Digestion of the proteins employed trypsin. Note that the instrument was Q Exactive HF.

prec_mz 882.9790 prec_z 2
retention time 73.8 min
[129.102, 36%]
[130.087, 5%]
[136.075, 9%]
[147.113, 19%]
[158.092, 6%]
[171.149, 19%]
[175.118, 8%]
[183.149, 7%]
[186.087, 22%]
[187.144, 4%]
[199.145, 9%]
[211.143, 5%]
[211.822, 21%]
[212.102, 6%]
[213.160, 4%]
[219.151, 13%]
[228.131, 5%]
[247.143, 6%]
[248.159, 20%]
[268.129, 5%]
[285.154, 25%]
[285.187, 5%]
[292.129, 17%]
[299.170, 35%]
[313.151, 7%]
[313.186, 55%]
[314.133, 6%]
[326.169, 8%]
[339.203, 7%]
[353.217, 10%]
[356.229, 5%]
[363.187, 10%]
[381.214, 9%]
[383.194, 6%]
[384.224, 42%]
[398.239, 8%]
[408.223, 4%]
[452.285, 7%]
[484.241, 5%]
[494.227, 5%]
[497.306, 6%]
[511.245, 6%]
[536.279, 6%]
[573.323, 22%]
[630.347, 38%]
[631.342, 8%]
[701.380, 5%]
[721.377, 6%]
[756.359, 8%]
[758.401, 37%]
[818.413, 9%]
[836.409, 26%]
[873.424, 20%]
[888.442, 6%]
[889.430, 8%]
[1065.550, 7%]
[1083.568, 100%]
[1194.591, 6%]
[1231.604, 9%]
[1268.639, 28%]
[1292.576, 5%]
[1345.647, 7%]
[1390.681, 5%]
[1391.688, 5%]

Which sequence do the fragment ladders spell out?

The precursor's neutral mass is 1763.943 Da, given m/z 882.9790 and charge 2+.

We read the y series from the C-terminus, starting from water plus a proton (19.018):
y1 147.113: +128.095 = K
y2 248.159: +101.046 = T
y3 363.187: +115.028 = D
y5 573.323: +210.136 = possibly L/I + P
y6 630.347: +57.024 = G
y7 701.380: +71.033 = A
y8 758.401: +57.021 = G
y9 873.424: +115.023 = D
y11 1083.568: +210.144 = possibly L/I + P
y13 1268.639: +185.071 = possibly A + N, or G + Q
Delta (MH+ - last y): 496.31 = an open gap

Reading from the N-terminal end, the b series starts at a proton (1.007):
b2 199.145: +198.138 = a mass that would fit V + V
b3 313.186: +114.041 = N
b4 384.224: +71.038 = A
b5 497.306: +113.082 = L/I

What the steps support is <198.138>NAL<185.071><210.144>DGAG<210.136>DTK; they leave the rest open. Any L could be I.

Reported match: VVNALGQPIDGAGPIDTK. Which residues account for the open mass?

Gap 198.138 -> VV (198.137)
Gap 185.071 -> GQ (185.080)
Gap 210.144 -> PI (210.137)
Gap 210.136 -> PI (210.137)
The whole peptide comes to 1763.942 Da, against 1763.943 measured.

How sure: 99%
Labelled peaks:
- y1-18, 129.102
- y1-17, 130.087
- y1, 147.113
- internal-NA-28, 158.092
- a2, 171.149
- internal-PI-28, 183.149
- internal-NA, 186.087
- b2, 199.145
- internal-PI, 211.143
- y2, 248.159
- internal-VNA, 285.154
- a3, 285.187
- internal-NAL, 299.170
- b3, 313.186
- internal-PID, 326.169
- internal-QPI, 339.203
- a4, 356.229
- y3, 363.187
- internal-PIDG, 383.194
- b4, 384.224
- internal-VNAL, 398.239
- b5, 497.306
- internal-PIDGAG, 511.245
- y5, 573.323
- y6, 630.347
- y6+i, 631.342
- y7, 701.380
- y8, 758.401
- y9, 873.424
- y11-18, 1065.550
- y11, 1083.568
- y12-17, 1194.591
- y13, 1268.639